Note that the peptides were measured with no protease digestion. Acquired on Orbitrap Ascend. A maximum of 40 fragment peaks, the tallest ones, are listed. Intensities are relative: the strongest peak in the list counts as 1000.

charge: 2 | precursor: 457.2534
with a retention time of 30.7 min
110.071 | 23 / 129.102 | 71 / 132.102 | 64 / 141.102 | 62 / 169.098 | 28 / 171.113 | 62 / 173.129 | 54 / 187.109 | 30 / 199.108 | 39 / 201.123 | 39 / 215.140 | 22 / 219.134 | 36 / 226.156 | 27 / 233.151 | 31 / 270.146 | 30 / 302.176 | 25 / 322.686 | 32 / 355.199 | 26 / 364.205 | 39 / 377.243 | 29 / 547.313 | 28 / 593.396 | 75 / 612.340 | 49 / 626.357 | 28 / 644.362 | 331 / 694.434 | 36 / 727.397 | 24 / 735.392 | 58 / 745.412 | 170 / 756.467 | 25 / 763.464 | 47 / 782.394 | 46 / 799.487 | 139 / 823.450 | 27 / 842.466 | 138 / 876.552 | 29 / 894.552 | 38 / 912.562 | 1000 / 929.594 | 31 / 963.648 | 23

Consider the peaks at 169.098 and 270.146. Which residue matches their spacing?
The residue mass of threonine (T) is 101.048, which matches the gap of 101.048.

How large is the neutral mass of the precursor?
Computed: 912.492 Da. Method: (m/z − 1.00728) × 2.

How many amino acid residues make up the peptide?
It has 9 residues.

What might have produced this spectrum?
APTPKEGTL - firm, 99%

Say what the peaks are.
132.102 y1 | 141.102 a2 | 169.098 b2 | 215.140 y2-H2O | 233.151 y2 | 270.146 b3 | 322.686 y6^2+ | 355.199 int PKE | 364.205 y7-H2O^2+ | 547.313 y5 | 626.357 y6-H2O | 644.362 y6 | 727.397 y7-H2O | 745.412 y7 | 842.466 y8